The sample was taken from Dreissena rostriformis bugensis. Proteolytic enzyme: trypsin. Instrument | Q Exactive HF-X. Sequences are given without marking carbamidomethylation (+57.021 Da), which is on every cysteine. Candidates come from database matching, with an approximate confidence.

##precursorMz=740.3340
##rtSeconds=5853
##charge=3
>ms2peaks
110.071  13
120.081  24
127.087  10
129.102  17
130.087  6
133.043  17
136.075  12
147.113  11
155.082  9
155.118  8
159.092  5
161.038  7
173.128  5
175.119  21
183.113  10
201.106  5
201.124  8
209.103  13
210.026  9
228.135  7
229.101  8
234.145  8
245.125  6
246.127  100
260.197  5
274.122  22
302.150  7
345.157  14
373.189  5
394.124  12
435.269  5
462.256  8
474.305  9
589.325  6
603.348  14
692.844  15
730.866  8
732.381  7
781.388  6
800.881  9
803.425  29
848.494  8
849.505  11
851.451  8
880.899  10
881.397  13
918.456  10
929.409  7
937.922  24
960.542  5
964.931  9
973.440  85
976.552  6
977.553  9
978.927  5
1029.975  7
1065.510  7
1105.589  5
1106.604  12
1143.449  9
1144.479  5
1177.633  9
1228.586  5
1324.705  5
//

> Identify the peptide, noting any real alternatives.
CLANCTDRYFDAEELVSR
Confidence: 0.99

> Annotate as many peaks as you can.
| m/z | ion |
|---|---|
| 120.081 | imm F |
| 133.043 | a1+ |
| 136.075 | imm Y |
| 175.119 | y1+ |
| 245.125 | y2-NH3+ |
| 246.127 | a2+ |
| 274.122 | b2+ |
| 345.157 | b3+ |
| 474.305 | y4+ |
| 603.348 | y5+ |
| 692.844 | y11++ |
| 732.381 | y6+ |
| 800.881 | y13++ |
| 803.425 | y7+ |
| 880.899 | y14++ |
| 881.397 | y14++ isotope |
| 918.456 | y8+ |
| 929.409 | y15-NH3++ |
| 937.922 | y15++ |
| 964.931 | y16-NH3++ |
| 973.440 | y16++ |
| 1029.975 | y17++ |
| 1065.510 | y9+ |
| 1228.586 | y10+ |

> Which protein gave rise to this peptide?
Mitochondrial import inner membrane translocase subunit (DPMN_044062, A0A9D4HYE0, Dreissena polymorpha), residues 62 to 79; number of other genes with the same peptide: 2.

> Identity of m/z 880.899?
The ion y14++ accounts for m/z 880.899: the last 14 residues (CTDRYFDAEELVSR), charge 2+.

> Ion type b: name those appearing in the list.
b2 and b3.